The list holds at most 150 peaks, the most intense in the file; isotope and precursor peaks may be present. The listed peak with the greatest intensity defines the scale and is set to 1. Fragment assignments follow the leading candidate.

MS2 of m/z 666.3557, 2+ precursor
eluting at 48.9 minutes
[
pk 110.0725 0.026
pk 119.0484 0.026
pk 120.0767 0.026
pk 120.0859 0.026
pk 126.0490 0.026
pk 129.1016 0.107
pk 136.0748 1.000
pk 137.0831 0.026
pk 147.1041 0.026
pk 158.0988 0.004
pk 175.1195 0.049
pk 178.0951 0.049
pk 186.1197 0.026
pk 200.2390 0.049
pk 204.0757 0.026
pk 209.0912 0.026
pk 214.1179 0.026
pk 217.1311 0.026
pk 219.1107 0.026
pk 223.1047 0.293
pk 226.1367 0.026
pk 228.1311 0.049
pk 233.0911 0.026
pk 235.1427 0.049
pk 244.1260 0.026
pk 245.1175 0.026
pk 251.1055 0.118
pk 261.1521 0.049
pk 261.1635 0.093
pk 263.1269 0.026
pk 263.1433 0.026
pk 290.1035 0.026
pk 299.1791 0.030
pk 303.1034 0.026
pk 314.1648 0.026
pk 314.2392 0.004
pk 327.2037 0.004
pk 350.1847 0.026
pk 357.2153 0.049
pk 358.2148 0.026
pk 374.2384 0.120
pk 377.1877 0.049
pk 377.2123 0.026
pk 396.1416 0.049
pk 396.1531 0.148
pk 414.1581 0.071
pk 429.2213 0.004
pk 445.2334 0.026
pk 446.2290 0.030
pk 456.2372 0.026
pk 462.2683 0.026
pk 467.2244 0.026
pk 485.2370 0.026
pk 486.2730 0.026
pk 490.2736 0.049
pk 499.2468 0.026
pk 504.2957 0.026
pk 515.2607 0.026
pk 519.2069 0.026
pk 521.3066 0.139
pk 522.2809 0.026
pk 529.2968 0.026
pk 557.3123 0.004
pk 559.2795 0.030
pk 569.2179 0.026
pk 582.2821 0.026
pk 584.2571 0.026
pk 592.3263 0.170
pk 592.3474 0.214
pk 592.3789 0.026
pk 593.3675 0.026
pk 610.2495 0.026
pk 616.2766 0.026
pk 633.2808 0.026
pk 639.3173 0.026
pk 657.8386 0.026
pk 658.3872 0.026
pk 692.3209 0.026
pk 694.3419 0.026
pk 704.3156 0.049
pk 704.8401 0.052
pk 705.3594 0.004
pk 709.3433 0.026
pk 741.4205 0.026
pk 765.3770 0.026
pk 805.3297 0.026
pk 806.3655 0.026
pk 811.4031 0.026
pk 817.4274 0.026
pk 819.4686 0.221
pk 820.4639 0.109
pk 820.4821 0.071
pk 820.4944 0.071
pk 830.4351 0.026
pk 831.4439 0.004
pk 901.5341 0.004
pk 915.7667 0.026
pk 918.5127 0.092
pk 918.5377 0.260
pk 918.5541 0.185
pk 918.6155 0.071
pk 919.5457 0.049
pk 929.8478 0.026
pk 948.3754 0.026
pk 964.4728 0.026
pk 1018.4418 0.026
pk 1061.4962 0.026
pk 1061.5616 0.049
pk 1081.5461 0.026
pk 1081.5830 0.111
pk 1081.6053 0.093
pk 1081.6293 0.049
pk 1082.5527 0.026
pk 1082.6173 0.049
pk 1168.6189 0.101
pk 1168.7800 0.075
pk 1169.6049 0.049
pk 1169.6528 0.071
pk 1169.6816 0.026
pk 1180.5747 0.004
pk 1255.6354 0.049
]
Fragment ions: 129.1016 y1-H2O, 136.0748 Y immonium, 186.1197 internal VN-CO, 214.1179 internal VN, 219.1107 internal AF, 223.1047 a2, 228.1311 internal NI, 233.0911 b2-H2O, 244.1260 y2-NH3, 251.1055 b2, 261.1521 y2, 261.1635 internal FL, 327.2037 internal VNI, 357.2153 y3-NH3, 358.2148 y3-NH3 iso1, 374.2384 y3, 396.1531 b3-H2O, 414.1581 b3, 504.2957 y4-NH3, 521.3066 y4, 592.3474 y5, 610.2495 b5-NH3, 657.8386 p-NH3^2+, 811.4031 b7, 819.4686 y7, 820.4639 y7 iso1, 820.4821 y7 iso1, 901.5341 y8-NH3, 918.5377 y8, 919.5457 y8 iso1, 1081.6053 y9, 1082.6173 y9 iso1, 1168.6189 y10, 1169.6049 y10 iso1
Top hit: YSYVNIAFLNK
Estimated probability: 0.99
PTMs: none | Formula: C64H94N14O17 | Theoretical neutral mass: 1330.6921 Da | Matched intensity: 55% | Bonds covered: 8 of 10 | Neutral mass: 1330.697 Da

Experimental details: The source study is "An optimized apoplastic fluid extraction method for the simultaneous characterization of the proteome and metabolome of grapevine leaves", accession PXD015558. Sample species: Vitis vinifera. Sample details: material: leaf apoplastic fluid; extract: apoplastic proteins, methanol/ammonium acetate precipitated, in-gel trypsin digest. Cleaved with trypsin. The spectra were recorded on TripleTOF 6600.